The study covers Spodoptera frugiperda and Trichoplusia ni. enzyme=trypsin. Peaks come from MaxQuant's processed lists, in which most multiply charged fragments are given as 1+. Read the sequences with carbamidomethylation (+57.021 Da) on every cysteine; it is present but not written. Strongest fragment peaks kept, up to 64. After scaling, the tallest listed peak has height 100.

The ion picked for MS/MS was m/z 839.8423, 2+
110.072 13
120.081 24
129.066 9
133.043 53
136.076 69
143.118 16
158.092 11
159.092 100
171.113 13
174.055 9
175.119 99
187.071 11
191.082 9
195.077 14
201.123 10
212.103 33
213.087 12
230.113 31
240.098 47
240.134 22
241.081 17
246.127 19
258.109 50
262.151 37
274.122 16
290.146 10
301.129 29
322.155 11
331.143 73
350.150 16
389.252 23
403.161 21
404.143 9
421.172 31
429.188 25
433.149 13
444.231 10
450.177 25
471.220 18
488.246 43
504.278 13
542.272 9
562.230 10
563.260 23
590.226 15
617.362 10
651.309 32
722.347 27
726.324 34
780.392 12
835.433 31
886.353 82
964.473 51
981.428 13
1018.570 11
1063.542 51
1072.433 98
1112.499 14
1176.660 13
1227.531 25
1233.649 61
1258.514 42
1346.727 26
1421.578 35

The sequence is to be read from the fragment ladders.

Precursor m/z 839.8423, charge 2+, neutral mass 1677.670 Da.

Start at 19.018 (water plus a proton) and follow the y series from the C-terminus:
y1 175.119: +156.101 = R
y2 290.146: +115.027 = D
y3 450.177: +160.031 = C(+57.02)
y4 563.260: +113.083 = L/I
y5 726.324: +163.064 = Y
y6 886.353: +160.029 = C(+57.02)
y7 1072.433: +186.080 = W
y8 1258.514: +186.081 = W
y9 1421.578: +163.064 = Y
From the final y ion to the full peptide (MH+): 257.10 = a gap, perhaps A + W, or C(+57.02) + P, or E + Q

In the b series, reading runs from the N-terminus and begins at a proton (1.007):
b2 258.109: +257.102 = a gap, perhaps A + W, or C(+57.02) + P, or E + Q
b3 421.172: +163.063 = Y

These singly charged ions give only part of the sequence: (257.102 Da)YWWCYLCDR. L = Leu or Ile.

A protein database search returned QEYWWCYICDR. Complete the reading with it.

The gap of 257.102 is QE, calculated 257.101.
Peptide mass: 1677.670 Da (calculated).

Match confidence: 99%
Matched peaks:
ion	m/z
y1	175.119
y2	290.146
y3	450.177
y4	563.260
y5	726.324
y6	886.353
y7	1072.433
y8	1258.514
y9	1421.578
b2	258.109
b3	421.172
y1-NH3	158.092
y3-NH3	433.149
b2-H2O	240.098
b2-NH3	241.081
b3-H2O	403.161
b3-NH3	404.143
b4-NH3	590.226
a2	230.113
int IC-CO	246.127
int IC	274.122
int YW-CO	322.155
int YW	350.150
imm(C(cam))	133.043
imm(Y)	136.076
imm(W)	159.092